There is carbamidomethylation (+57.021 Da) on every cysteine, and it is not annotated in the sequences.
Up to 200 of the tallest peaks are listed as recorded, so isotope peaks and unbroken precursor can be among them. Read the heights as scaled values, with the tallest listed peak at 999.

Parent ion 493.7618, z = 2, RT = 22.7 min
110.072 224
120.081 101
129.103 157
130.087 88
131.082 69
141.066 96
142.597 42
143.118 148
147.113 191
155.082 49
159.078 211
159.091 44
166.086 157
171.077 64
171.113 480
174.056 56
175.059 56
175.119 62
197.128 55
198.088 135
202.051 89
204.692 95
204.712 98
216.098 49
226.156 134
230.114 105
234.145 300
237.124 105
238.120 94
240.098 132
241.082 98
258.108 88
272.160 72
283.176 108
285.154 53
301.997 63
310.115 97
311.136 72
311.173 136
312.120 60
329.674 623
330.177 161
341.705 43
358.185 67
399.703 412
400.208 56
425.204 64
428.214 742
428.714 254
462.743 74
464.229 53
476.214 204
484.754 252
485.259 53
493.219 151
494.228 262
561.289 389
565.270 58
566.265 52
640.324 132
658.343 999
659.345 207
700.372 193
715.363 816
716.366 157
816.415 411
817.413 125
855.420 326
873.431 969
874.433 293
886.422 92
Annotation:
147.113,y1 +K
234.145,y2 +S
561.289,y5 +PTE
658.343,y6 +P
329.674,y6^2
715.363,y7 +G
358.185,y7^2
816.415,y8 +T
873.431,y9 +G
171.113,b2 +IG
272.160,b3 +T
129.103,y1-H2O
130.087,y1-NH3
640.324,y6-H2O
399.703,y8-H2O^2
855.420,y9-H2O
428.214,y9-H2O^2
311.173,b4-H2O
143.118,a2
484.754,precursor-H2O^2
131.082,int. GT-CO
141.066,int. GT-H2O
155.082,int. GP
159.078,int. GT
198.088,int. GTG-H2O
216.098,int. GTG
425.204,int. PPTE
330.177,y6^2 M+1
400.208,y8-H2O^2 M+1
428.714,y9-H2O^2 M+1
485.259,precursor-H2O^2 M+1
659.345,y6 M+1
716.366,y7 M+1
817.413,y8 M+1
874.433,y9 M+1
Ranking:
1. IGTGPPTESK: confident, 99%
Theoretical neutral mass: 985.5080 Da | Backbone bonds with an ion: 7 of 9 | Protein: Titin (TTN, Q8WZ42) | Protein positions: 19303-19312 | Taxon: Homo sapiens

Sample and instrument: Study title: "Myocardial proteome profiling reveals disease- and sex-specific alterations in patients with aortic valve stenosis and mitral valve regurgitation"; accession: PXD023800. In terms of species, the sample is from Homo sapiens. Sample conditions: run type: pooled QC; method: Q Exactive HF-X, label-free data-dependent acquisition, unfractionated. Proteolysis: trypsin. Fragmented by HCD.